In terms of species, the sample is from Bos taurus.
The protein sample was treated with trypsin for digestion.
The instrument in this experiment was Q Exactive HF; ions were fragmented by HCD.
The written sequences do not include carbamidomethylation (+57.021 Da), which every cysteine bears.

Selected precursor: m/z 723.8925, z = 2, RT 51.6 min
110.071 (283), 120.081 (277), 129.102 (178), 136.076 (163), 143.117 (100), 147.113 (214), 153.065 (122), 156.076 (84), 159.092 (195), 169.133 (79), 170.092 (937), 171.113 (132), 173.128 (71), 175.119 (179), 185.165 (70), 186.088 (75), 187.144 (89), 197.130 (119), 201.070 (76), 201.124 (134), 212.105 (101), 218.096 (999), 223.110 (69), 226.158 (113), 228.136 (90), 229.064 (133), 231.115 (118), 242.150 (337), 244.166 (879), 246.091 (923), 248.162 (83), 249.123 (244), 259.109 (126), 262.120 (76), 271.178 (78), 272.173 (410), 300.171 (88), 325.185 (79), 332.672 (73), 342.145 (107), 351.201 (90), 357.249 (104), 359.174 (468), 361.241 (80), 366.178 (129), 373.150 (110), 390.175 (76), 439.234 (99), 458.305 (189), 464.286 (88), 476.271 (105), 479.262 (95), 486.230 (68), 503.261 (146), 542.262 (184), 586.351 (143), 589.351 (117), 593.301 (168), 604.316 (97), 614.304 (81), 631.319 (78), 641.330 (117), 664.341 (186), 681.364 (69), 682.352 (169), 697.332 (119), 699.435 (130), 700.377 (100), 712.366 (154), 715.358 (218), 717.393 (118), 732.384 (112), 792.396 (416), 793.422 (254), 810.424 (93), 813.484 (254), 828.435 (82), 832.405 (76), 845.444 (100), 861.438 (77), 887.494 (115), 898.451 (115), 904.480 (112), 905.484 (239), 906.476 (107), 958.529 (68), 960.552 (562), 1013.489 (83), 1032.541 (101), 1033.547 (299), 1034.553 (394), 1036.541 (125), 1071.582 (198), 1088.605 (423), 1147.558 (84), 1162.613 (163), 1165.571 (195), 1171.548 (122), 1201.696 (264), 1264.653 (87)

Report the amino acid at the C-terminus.
Lysine (K)

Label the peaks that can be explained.
y1 = 147.11 | y2 = 244.17 | y3 = 357.25 | y5 = 586.35 | y6 = 699.44 | y7 = 813.48 | y8 = 960.55 | y9 = 1088.61 | y10 = 1201.70 | b2 = 246.09 | b3 = 359.17 | b7 = 861.44 | y1-H2O = 129.10 | y9-NH3 = 1071.58 | b2-NH3 = 229.06 | b3-NH3 = 342.15 | a2 = 218.10 | QFN internal = 390.18 | LQFN internal = 503.26 | immonium F = 120.08

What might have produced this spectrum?
NMLQFNLQTLPK 0.99

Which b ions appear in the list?
b2, b3 and b7.

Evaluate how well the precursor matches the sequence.
Calculation gives m/z 723.8923, hence an error of +0.3 ppm.

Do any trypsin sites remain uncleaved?
None.